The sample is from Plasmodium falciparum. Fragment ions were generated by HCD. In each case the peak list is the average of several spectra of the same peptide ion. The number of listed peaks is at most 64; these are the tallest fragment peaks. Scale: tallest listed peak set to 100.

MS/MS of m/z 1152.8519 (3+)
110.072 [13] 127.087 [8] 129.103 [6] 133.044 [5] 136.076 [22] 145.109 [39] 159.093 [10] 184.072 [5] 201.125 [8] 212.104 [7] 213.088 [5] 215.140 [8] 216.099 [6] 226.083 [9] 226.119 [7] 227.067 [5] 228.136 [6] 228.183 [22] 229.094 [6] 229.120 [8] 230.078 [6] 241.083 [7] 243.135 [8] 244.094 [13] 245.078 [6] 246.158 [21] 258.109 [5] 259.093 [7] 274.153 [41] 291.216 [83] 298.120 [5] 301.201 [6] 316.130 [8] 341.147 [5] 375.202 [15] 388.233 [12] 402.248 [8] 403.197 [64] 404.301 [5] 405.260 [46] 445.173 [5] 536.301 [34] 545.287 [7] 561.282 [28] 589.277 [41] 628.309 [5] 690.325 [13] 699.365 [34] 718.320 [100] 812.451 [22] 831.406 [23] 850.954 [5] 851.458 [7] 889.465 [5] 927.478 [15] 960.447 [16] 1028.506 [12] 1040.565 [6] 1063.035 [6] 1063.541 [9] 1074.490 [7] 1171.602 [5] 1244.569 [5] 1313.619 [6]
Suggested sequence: [+144.1021]-EEWEIENC[+57.0215]PS[+79.9663]EEK[+144.1021]QEMIDIYMNK[+144.1021]
Match probability: 99%
Could also be: -
Molecular formula: C137[13C]9H227N33[15N]3O52PS3
Calculated monoisotopic mass: 3455.5338 Da
Cleavages seen: 16 of 22
Protein match: Vacuolar iron transporter (VIT, Q8I5I0)
Taxon: Plasmodium falciparum
Interpreted peaks:
291.216 → y1
405.260 → y2
536.301 → y3
699.365 → y4
812.451 → y5
927.478 → y6
1040.565 → y7
1171.602 → y8
850.954 → y11++
274.153 → b1
403.197 → b2
589.277 → b3
718.320 → b4
831.406 → b5
960.447 → b6
1074.490 → b7
388.233 → y2-NH3
1063.035 → y15-H3PO4++
246.158 → a1
375.202 → a2
561.282 → a3
690.325 → a4
201.125 → internal ID-CO
215.140 → internal EI-CO
216.099 → internal EN-CO
226.083 → internal EN-H2O
229.120 → internal ID
241.083 → internal EE-H2O
243.135 → internal EI
244.094 → internal EN
258.109 → internal QE
259.093 → internal EE
298.120 → internal EW-H2O
316.130 → internal EW
402.248 → internal EK[+144.1021]
445.173 → internal EWE
133.044 → Imm-C(cam)
136.076 → Imm-Y
159.093 → Imm-W
145.109 → tag ion
851.458 → y11++ 13C
1063.541 → y15-H3PO4++ 13C